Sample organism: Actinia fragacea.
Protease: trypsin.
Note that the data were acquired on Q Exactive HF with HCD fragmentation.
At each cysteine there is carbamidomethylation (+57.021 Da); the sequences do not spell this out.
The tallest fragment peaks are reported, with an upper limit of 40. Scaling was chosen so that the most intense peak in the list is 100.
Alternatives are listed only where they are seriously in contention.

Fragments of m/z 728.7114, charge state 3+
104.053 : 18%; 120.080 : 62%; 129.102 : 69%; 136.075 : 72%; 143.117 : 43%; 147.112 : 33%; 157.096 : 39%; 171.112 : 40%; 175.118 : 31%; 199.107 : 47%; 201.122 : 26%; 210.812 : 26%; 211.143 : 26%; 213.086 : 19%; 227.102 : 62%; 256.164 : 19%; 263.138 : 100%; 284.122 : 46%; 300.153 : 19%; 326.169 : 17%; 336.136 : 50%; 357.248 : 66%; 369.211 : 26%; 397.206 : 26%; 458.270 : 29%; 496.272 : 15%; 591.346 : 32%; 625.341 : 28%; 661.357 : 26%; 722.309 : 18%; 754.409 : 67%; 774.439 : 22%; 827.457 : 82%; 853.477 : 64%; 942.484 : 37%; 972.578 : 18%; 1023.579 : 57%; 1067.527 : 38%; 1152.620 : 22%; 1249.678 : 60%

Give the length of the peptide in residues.
21 amino acid residues.

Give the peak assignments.
- 120.080: F immonium
- 129.102: a2+
- 136.075: Y immonium
- 143.117: int. GI-CO
- 147.112: y1+
- 157.096: b2+
- 171.112: int. GI
- 199.107: int. PE-CO
- 211.143: int. IP
- 227.102: int. PE
- 256.164: b3+
- 263.138: int. VY
- 284.122: int. PEG
- 300.153: int. EGI
- 357.248: y3+
- 397.206: int. GIPE
- 496.272: int. PEGIV
- 591.346: y5+
- 625.341: y11++
- 754.409: y6+
- 853.477: y7+
- 1023.579: y9+
- 1152.620: y10+
- 1249.678: y11+

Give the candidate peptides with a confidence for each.
GVVSDGSYGIPEGIVYSFPIK
Reliability: 0.99

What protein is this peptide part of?
Malate dehydrogenase (LOC116288374, A0A6P8HEL0, Actinia tenebrosa), residues 270 to 290.

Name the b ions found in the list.
b2 and b3.